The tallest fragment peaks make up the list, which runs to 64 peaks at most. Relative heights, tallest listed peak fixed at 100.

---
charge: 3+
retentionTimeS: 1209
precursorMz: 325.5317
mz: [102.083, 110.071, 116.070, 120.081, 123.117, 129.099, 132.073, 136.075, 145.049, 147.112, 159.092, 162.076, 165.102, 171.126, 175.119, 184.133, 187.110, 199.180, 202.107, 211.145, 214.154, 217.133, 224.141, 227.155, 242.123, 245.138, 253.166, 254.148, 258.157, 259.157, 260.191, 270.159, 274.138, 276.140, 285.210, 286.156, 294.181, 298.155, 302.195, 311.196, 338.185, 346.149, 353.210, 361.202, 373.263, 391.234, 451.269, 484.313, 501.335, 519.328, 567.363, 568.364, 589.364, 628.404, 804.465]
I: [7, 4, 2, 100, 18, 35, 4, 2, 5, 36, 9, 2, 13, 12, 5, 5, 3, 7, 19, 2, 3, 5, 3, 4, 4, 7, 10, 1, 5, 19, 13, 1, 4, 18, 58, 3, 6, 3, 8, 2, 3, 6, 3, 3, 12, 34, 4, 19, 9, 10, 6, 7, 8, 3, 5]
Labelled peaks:
imm(F)	120.081
y1	147.112
imm(W)	159.092
y2	294.181
y5^2	353.210
y3	391.234
y4	519.328
Candidates:
1. AVVWKPFK - firm, 99%
Mods: none
Calculated monoisotopic mass: 973.5749 Da
Intensity explained: 33%
Backbone bonds with an ion: 5 of 7
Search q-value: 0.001
Neutral mass: 973.573 Da
Residues the ladder does not order: A1-V3

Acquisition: Digestion enzyme: trypsin.